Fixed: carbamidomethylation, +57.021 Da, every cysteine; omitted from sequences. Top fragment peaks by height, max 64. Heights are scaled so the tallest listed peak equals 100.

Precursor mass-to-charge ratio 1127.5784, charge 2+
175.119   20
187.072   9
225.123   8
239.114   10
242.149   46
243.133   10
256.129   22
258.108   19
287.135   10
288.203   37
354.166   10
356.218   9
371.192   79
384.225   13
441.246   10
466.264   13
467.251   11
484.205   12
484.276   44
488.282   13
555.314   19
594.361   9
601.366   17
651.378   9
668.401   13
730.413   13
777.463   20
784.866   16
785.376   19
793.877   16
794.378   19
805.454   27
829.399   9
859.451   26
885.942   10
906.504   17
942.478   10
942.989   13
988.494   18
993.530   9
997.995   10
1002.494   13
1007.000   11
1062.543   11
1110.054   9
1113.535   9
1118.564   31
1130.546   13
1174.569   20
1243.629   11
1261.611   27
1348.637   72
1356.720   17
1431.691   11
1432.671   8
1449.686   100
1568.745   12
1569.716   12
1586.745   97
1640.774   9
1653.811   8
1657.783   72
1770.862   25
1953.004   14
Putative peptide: LQELLAHTSSWEEELAELR
ID confidence: 99%
Mods: none
Precursor mass error: +6.4 ppm
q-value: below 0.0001
Protein's organism: Homo sapiens
Measured neutral mass: 2253.142 Da
Order not shown by the fragments: L1-Q2, A16-E17
Fragment annotation:
175.119   20 y1
187.072   9 ?
225.123   8 b2-17
239.114   10 int(HT)
242.149   46 b2
243.133   10 int(EL)
256.129   22 ?
258.108   19 int(QE)
287.135   10 ?
288.203   37 y2
354.166   10 b3-17
356.218   9 int(ELL)
371.192   79 b3
384.225   13 ?
441.246   10 ?
466.264   13 b4-18
467.251   11 b4-17
484.205   12 ?
484.276   44 b4
488.282   13 y4
555.314   19 ?
594.361   9 ?
601.366   17 y5
651.378   9 ?
668.401   13 b6
730.413   13 y6
777.463   20 a7
784.866   16 y13-18^2+
785.376   19 ?
793.877   16 y13^2+
794.378   19 y13^2+ iso1
805.454   27 b7
829.399   9 y14^2+
859.451   26 y7
885.942   10 y15^2+
906.504   17 b8
942.478   10 y16^2+
942.989   13 ?
988.494   18 y8
993.530   9 b9
997.995   10 y17-18^2+
1002.494   13 ?
1007.000   11 y17^2+
1062.543   11 ?
1110.054   9 ?
1113.535   9 ?
1118.564   31 precursor-18^2+
1130.546   13 ?
1174.569   20 y9
1243.629   11 ?
1261.611   27 y10
1348.637   72 y11
1356.720   17 ?
1431.691   11 ?
1432.671   8 y12-17
1449.686   100 y12
1568.745   12 y13-18
1569.716   12 y13-17
1586.745   97 y13
1640.774   9 ?
1653.811   8 ?
1657.783   72 y14
1770.862   25 y15
1953.004   14 ?

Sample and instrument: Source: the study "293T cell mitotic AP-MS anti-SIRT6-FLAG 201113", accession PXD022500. Organism(s): Homo sapiens. Sample details: strain: HEK293T; material: cells; treatment: paclitaxel (mitotic arrest); time: mitosis; medium: DMEM with 10% fetal bovine serum; extract: anti-FLAG immunoprecipitation, in-gel digest. Proteins were subjected to digestion with trypsin. Fragment spectra were generated by HCD and measured on Q Exactive HF.